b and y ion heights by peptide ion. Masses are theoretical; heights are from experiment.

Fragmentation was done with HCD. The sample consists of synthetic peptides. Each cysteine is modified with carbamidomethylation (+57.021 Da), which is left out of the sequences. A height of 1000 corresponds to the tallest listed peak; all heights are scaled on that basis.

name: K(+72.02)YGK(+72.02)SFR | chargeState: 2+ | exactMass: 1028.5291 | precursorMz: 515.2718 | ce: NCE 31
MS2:
175.119|113 y1
322.187|45 y2
333.682|2 y5(2+)
364.187|75 b2
409.219|148 y3
415.214|20 y6(2+)
421.208|65 b3
609.336|54 y4
621.324|7 b4
666.357|1000 y5
708.356|6 b5
829.420|522 y6

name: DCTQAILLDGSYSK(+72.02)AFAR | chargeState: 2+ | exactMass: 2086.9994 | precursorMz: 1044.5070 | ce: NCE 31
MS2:
175.119|635 y1
246.156|340 y2
393.224|200 y3
464.262|160 y4
505.171|4 b4
664.378|94 y5
700.364|24 y12(2+)
751.410|208 y6
812.880|121 b14(2+)
848.398|21 b15(2+)
914.473|93 y7
915.460|17 b8
921.933|34 b16(2+)
1001.505|258 y8
1058.526|634 y9
1087.509|9 b10
1173.553|1000 y10
1174.541|256 b11
1286.638|736 y11
1399.722|947 y12
1512.806|292 y13
1583.843|224 y14
1812.949|20 y16

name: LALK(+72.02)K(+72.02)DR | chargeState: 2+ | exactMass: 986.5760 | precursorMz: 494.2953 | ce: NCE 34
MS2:
175.119|333 y1
185.128|361 b2
290.146|99 y2
298.213|12 b3
345.693|101 y4(2+)
402.235|209 y5(2+)
407.239|8 b6(2+)
437.753|30 y6(2+)
490.262|524 y3
498.329|11 b4
690.378|820 y4
803.462|1000 y5
874.499|605 y6

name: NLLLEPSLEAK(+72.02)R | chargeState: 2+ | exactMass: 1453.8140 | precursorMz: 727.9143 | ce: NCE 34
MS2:
175.119|221 y1
228.134|316 b2
341.218|440 b3
375.235|24 y2
436.745|42 y7(2+)
446.272|47 y3
454.302|40 b4
575.315|58 y4
775.431|39 y6
872.484|1000 y7
1001.526|375 y8
1114.610|445 y9
1227.694|163 y10

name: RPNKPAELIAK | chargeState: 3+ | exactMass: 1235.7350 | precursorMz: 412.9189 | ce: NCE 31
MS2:
147.113|1000 y1
218.150|335 y2
222.663|7 y4(2+)
248.653|38 b4(2+)
254.161|282 b2
297.180|189 b5(2+)
331.234|89 y3
332.698|91 b6(2+)
368.204|208 b3
371.229|641 y7(2+)
397.219|154 b7(2+)
435.276|23 y8(2+)
444.318|100 y4
453.761|351 b8(2+)
496.299|872 b4
510.303|244 b9(2+)
540.824|72 y10(2+)
545.822|47 b10(2+)
573.361|198 y5
644.398|304 y6
664.389|23 b6
741.451|279 y7
793.432|29 b7
869.545|4 y8
906.516|95 b8
1019.600|3 b9

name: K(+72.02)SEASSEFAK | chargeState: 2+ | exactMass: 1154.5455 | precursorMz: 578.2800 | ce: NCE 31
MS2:
147.113|1000 y1
218.150|323 y2
288.155|636 b2
365.218|238 y3
417.198|344 b3
488.235|224 b4
494.261|105 y4
575.267|15 b5
581.293|248 y5
668.325|445 y6
739.362|631 y7
791.342|271 b7
868.405|965 y8
938.410|22 b8
955.437|978 y9
1009.447|41 b9

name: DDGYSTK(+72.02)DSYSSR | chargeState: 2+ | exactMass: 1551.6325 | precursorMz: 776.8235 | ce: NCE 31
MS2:
175.119|386 y1
231.061|441 b2
262.151|145 y2
288.083|1000 b3
349.183|240 y3
451.146|110 b4
457.714|42 y7(2+)
508.238|62 y8(2+)
512.246|203 y4
538.178|83 b5
551.754|53 y9(2+)
599.278|550 y5
633.286|45 y10(2+)
661.797|14 y11(2+)
714.305|624 y6
719.310|2 y12(2+)
839.342|13 b7
914.421|342 y7
954.369|4 b8
1015.469|201 y8
1102.501|194 y9
1265.564|9 y10

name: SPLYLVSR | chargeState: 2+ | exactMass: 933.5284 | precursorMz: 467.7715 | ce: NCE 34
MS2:
175.119|548 y1
185.092|334 b2
262.151|58 y2
298.176|159 b3
361.219|169 y3
424.255|58 y7(2+)
461.239|21 b4
474.303|466 y4
637.367|1000 y5
750.451|643 y6
760.424|27 b7
847.504|32 y7

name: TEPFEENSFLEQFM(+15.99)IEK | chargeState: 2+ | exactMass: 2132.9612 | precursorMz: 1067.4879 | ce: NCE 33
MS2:
147.113|1000 y1
231.098|984 b2
276.155|631 y2
389.239|416 y3
475.219|672 b4
536.275|562 y4
683.343|629 y5
811.402|528 y6
940.444|708 y7
1287.629|672 y10

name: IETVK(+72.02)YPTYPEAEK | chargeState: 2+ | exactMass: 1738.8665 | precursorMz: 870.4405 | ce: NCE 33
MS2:
147.113|118 y1
243.134|315 b2
276.155|34 y2
344.182|255 b3
347.193|82 y3
443.250|58 b4
573.288|787 y5
736.351|160 y6
837.399|92 y7
934.452|1000 y8
1097.515|604 y9
1297.631|226 y10
1396.699|58 y11
1497.747|33 y12

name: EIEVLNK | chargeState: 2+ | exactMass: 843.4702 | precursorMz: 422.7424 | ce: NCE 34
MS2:
147.113|392 y1
243.134|87 b2
261.156|1000 y2
358.221|17 y6(2+)
372.177|21 b3
374.240|683 y3
471.245|10 b4
473.308|264 y4
584.329|222 b5
602.351|371 y5
715.435|15 y6

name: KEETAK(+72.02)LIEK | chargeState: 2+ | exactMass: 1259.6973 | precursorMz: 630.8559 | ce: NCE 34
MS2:
147.113|516 y1
258.145|824 b2
276.155|545 y2
380.198|171 b6(2+)
387.187|130 b3
389.239|364 y3
436.740|40 b7(2+)
437.766|7 y7(2+)
488.235|48 b4
493.282|11 b8(2+)
502.324|354 y4
559.272|145 b5
702.440|259 y5
759.388|435 b6
773.477|273 y6
872.472|670 b7
874.524|505 y7
985.556|441 b8
1003.567|952 y8
1114.599|259 b9
1132.610|1000 y9

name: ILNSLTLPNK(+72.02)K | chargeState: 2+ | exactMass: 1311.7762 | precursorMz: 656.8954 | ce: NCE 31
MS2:
147.113|775 y1
227.175|476 b2
336.208|39 y5(2+)
341.218|174 b3
347.229|126 y2
428.250|317 b4
461.272|18 y3
541.334|50 b5
558.325|1000 y4
600.353|31 y10(2+)
642.382|12 b6
671.409|191 y5
772.456|444 y6
885.540|117 y7
972.572|238 y8
1086.615|222 y9
1199.699|46 y10

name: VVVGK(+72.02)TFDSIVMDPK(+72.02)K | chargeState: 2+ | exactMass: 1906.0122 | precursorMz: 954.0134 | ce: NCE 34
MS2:
147.113|53 y1
199.144|450 b2
298.213|39 b3
347.229|102 y2
355.234|34 b4
444.282|1000 y3
555.350|36 b5
559.309|158 y4
656.398|25 b6
690.349|171 y5
789.417|184 y6
902.502|52 y7
918.493|10 b8
989.534|150 y8
1104.561|138 y9
1251.629|197 y10
1352.677|294 y11
1552.793|38 y12
1609.814|119 y13
1708.883|40 y14